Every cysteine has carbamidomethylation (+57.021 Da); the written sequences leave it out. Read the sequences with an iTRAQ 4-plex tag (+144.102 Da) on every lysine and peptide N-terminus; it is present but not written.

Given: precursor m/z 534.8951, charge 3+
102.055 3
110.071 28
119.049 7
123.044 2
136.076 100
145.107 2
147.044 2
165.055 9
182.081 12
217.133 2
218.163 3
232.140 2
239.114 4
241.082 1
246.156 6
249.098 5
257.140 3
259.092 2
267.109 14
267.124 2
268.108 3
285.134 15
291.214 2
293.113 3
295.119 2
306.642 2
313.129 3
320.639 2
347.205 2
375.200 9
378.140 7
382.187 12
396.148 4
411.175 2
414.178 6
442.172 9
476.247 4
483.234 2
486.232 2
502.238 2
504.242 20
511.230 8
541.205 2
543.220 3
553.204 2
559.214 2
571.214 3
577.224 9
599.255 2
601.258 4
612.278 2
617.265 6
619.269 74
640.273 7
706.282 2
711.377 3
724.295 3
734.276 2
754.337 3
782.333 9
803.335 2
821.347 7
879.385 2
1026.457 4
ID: TEEDYPFHEEY, confident
Elemental formula: C70[13C]3H95N14[15N]O26
Precursor error: -0.6 ppm
Explained intensity: 85%
Bond coverage: 8 of 10
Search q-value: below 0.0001
From protein: Aldo-keto reductase family 1 member B7 (Akr1b7, P21300)
Precursor neutral mass: 1601.663 Da
Order taken from the database: H8-E10
What each peak is: 102.055 is Imm-E, 110.071 is Imm-H, 136.076 is Imm-Y, 182.081 is y1, 218.163 is a1, 239.114 is int HE-CO, 241.082 is int EE-H2O, 246.156 is b1, 249.098 is int HE-H2O, 257.140 is int FH-CO, 259.092 is int EE, 267.109 is int HE, 285.134 is int FH, 293.113 is y2-H2O, 347.205 is a2, 375.200 is b2, 378.140 is int HEE-H2O, 382.187 is int PFH, 396.148 is int HEE, 411.175 is y6^2, 414.178 is int FHE, 476.247 is a3, 486.232 is b3-H2O, 504.242 is b3, 511.230 is int PFHE, 543.220 is int FHEE, 559.214 is y4-H2O, 577.224 is y4, 601.258 is b4-H2O, 619.269 is b4, 640.273 is int PFHEE, 706.282 is y5-H2O, 724.295 is y5, 754.337 is a5, 782.333 is b5, 803.335 is y6-H2O, 821.347 is y6, 879.385 is b6, 1026.457 is b7

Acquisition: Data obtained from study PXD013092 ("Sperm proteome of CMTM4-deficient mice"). Taxonomy: Mus musculus. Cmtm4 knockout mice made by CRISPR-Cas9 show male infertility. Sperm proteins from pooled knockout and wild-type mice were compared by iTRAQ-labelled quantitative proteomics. Sample details: material: sperm; itraq mix: Cmtm4 knockout and wild type. Proteins were digested with trypsin. The experiment used Q Exactive as its mass spectrometer.